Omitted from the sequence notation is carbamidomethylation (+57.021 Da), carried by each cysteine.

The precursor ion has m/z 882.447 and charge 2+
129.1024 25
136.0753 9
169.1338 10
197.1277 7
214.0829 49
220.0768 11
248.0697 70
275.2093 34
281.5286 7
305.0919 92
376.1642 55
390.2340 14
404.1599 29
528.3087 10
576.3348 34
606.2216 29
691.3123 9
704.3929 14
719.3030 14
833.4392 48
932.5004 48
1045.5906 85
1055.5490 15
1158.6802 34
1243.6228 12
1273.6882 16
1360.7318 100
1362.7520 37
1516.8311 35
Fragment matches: 129.1024 y1-H2O, 220.0768 a2, 248.0697 b2, 275.2093 y2, 305.0919 b3, 376.1642 a4, 390.2340 y3, 404.1599 b4, 576.3348 y5, 606.2216 b6, 691.3123 a7, 704.3929 y6, 719.3030 b7, 833.4392 y7, 932.5004 y8, 1045.5906 y9, 1158.6802 y10, 1273.6882 y11, 1360.7318 y12, 1516.8311 y14
Likeliest peptide: SCGVSDILVEQSVDKK
Est. probability: 99%
Competing matches: none found
Formula: C73H126N20O28S; Monoisotopic mass: 1762.8771 Da; Backbone bonds with an ion: 12 of 15; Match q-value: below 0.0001

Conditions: Derived from Solanum lycopersicum. Experimental condition: strain: Micro-Tom; material: stamens from 10 mm floral buds. Protease: trypsin. The experiment used Q Exactive as its mass spectrometer.